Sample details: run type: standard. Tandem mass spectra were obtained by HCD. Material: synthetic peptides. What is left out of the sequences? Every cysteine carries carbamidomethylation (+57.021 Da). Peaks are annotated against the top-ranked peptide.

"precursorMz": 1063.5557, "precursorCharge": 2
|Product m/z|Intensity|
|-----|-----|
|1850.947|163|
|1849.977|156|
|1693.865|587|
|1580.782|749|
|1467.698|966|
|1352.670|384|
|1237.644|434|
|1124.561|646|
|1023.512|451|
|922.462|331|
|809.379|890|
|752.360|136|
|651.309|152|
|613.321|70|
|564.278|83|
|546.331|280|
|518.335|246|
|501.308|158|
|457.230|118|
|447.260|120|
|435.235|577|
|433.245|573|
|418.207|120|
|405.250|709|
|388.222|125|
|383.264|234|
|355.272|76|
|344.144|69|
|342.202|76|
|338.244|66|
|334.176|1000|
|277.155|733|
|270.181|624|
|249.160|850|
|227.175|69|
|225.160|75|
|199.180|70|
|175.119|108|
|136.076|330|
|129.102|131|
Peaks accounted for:
136.076	imm. Y
175.119	y1
199.180	int LI-CO
227.175	int LI
249.160	a2
270.181	int IGV
277.155	b2
334.176	b3
342.202	int LID
344.144	int IDD
383.264	int IGVL
405.250	a4
418.207	y3-NH3
433.245	b4
435.235	y3
457.230	int LIDD
518.335	a5
546.331	b5
564.278	y4
651.309	y5
752.360	y6
809.379	y7
922.462	y8
1023.512	y9
1124.561	y10
1237.644	y11
1352.670	y12
1467.698	y13
1580.782	y14
1693.865	y15
Sequence: YIGVLIDDLTTLGTSEPYR
P(correct): 99%
Other contenders: none
Molecular formula: C96H152N22O32; Explained intensity: 92%